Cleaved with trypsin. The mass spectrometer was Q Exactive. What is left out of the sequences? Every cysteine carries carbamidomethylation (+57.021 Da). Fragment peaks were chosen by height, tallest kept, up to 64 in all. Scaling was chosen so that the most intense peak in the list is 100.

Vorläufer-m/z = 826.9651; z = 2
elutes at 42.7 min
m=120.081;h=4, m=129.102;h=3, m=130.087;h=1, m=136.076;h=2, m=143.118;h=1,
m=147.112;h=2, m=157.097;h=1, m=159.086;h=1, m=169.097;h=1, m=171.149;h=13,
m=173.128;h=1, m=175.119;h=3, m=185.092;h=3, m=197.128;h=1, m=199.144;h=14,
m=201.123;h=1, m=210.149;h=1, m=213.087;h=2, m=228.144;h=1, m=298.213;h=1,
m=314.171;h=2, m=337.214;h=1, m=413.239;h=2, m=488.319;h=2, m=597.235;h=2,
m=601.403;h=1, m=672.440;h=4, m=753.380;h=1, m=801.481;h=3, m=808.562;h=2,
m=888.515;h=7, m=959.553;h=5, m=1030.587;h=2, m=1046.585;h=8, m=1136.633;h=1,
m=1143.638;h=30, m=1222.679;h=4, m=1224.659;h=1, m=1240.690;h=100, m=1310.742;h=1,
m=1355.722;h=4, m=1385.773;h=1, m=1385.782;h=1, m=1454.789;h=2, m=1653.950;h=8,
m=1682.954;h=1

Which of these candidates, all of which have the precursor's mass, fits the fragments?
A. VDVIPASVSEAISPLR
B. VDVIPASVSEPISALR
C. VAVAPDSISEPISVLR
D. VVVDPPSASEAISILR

D (VVVDPPSASEAISILR). Matched b and y fragment ions: 2 for A, 2 for B, 1 for C and 15 for D.

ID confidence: high
Marked peaks: y12 = 1240.69, y11 = 1143.64, b2 = 199.14, a2 = 171.15, y10 = 1046.59, y8 = 888.52, y9 = 959.55, y13 = 1355.72, y12-H2O = 1222.68, y6 = 672.44, y7 = 801.48, int(PS) = 185.09, y1 = 175.12, y4 = 488.32, b4 = 413.24, int(VVD) = 314.17, int(DP) = 213.09, y14 = 1454.79, y5 = 601.40, b3 = 298.21, int(IS-CO) = 173.13, int(IS) = 201.12, int(PS-CO) = 157.10